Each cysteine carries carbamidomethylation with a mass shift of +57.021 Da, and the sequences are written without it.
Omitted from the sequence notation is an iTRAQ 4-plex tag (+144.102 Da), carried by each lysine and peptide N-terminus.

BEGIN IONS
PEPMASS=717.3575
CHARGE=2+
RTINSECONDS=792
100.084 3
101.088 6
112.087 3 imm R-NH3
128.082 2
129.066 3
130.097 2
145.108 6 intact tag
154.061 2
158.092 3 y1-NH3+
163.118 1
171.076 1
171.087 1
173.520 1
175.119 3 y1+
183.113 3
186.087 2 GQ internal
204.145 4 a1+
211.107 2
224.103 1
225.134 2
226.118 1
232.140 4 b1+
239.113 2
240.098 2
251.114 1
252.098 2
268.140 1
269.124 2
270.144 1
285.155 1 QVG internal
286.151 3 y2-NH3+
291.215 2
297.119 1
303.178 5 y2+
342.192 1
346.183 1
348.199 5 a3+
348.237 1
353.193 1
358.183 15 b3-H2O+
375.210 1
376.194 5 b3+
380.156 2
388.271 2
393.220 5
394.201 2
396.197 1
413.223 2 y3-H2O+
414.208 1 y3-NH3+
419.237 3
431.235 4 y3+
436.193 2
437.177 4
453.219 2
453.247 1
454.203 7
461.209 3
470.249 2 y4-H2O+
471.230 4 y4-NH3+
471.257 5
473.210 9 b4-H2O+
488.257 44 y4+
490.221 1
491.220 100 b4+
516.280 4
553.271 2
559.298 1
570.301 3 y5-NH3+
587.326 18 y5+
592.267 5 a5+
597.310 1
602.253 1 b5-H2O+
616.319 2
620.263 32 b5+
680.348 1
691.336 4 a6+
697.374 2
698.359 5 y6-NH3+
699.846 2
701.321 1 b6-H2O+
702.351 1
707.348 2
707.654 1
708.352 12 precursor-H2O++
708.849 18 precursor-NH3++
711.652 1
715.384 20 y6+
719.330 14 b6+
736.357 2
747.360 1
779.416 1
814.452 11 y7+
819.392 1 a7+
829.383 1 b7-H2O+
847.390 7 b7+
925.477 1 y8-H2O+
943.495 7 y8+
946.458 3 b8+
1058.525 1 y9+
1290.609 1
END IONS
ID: SGSDEVQVGQQR
Reliability: 99%
PTMs: only the fixed ones; Elemental formula: C54[13C]3H96N19[15N]O23; Calculated monoisotopic mass: 1432.7028 Da; Precursor error: -1.7 ppm; Share of listed intensity explained: 77%; Protein: Complement C3 (C3, P01024); Protein positions: 1571-1582; Species: Homo sapiens; Neutral mass: 1432.700 Da; Residues whose order the peaks leave open: G2-S3

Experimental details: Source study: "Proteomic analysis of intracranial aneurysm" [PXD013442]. Sample origin: Homo sapiens. Enzyme: trypsin. Fragmentation: HCD; instrument: LTQ Orbitrap.